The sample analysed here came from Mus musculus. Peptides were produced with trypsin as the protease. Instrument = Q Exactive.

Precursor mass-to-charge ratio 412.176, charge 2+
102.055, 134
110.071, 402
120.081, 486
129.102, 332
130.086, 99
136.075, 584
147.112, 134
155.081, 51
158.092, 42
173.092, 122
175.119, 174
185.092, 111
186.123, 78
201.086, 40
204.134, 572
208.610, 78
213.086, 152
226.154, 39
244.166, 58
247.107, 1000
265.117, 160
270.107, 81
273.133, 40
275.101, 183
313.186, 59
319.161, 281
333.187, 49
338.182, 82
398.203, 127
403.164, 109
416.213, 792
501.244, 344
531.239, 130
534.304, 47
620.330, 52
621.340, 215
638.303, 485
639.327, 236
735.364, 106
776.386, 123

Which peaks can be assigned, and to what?
y1 +K: 147.112
y2 +G: 204.134
y3 +D: 319.161
y4 +P: 416.213
y4^2: 208.610
y5 +D: 531.239
y1-18: 129.102
y1-17: 130.086
y2-18: 186.123
y4-18: 398.203
b2-18: 275.101
a1: 102.055
a2: 265.117
int DP-28: 185.092
int DP: 213.086
int PDG: 270.107
imm Y: 136.075

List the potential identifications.
EYDPDGK (confidence 99%)

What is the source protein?
Ryanodine receptor 2 (Ryr2, E9Q401), residues 4033 to 4039 (shared; other genes: 1).

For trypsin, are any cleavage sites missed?
Zero missed sites.